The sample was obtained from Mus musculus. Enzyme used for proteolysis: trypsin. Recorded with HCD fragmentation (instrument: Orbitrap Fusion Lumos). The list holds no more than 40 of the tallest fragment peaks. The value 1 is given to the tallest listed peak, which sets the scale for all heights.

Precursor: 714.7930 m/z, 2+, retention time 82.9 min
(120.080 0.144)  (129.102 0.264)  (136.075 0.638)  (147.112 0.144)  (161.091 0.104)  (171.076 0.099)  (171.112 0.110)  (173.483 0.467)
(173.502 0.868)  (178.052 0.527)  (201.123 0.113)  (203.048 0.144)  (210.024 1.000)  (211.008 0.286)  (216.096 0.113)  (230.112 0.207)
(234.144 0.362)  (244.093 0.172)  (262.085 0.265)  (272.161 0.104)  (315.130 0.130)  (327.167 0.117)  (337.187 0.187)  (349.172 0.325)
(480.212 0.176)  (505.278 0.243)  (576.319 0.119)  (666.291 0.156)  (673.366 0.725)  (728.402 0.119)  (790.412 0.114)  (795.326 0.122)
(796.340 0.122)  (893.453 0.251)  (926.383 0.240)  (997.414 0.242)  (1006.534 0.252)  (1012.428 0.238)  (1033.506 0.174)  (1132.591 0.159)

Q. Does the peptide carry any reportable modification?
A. Yes. To be listed: deamidation on N10.

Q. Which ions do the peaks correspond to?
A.
y(1)-H2O: 129.102
y(1): 147.112
a(2): 161.091
b(2)-H2O: 171.076
y(2): 234.144
y(3): 349.172
y(4): 480.212
y(5): 666.291
y(6): 795.326
y(7): 926.383
y(8): 997.414

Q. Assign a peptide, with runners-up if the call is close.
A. STNEAMEWMN[Deamidated]SK
Certainty: 0.99